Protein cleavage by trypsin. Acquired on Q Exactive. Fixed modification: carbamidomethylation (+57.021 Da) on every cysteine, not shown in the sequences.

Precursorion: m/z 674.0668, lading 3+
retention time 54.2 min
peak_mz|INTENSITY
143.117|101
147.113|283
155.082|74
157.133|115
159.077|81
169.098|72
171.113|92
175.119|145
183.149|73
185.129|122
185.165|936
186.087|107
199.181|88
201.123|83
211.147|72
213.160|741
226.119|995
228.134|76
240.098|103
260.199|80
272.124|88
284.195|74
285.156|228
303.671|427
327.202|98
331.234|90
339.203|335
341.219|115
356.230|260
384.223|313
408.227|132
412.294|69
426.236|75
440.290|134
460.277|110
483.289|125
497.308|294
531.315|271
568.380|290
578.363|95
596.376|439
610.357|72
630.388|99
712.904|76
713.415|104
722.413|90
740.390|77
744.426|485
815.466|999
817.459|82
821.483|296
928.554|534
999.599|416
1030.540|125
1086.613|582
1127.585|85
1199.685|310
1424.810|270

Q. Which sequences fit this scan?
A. IVAGVGVPQISAIANVAEALK (0.99)

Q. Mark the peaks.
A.
- 147.113: y1
- 260.199: y2
- 331.234: y3
- 460.277: y4
- 531.315: y5
- 630.388: y6
- 744.426: y7
- 815.466: y8
- 408.227: y8++
- 928.554: y9
- 999.599: y10
- 1086.613: y11
- 1199.685: y12
- 1424.810: y14
- 712.904: y14++
- 213.160: b2
- 284.195: b3
- 341.219: b4
- 440.290: b5
- 497.308: b6
- 596.376: b7
- 821.483: b9
- 578.363: b7-H2O
- 185.165: a2
- 412.294: a5
- 568.380: a7
- 143.117: VA-CO internal
- 157.133: AI-CO internal
- 159.077: SA internal
- 171.113: VA internal
- 185.129: AI internal
- 186.087: AN internal
- 201.123: IS internal
- 226.119: PQ internal
- 228.134: VAG internal
- 272.124: AEA internal
- 285.156: ANV internal
- 327.202: VAGV internal
- 339.203: PQI internal
- 426.236: PQIS internal
- 610.357: PQISAI internal

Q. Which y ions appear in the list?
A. y1, y2, y3, y4, y5, y6, y7, y8, y9, y10, y11, y12 and y14.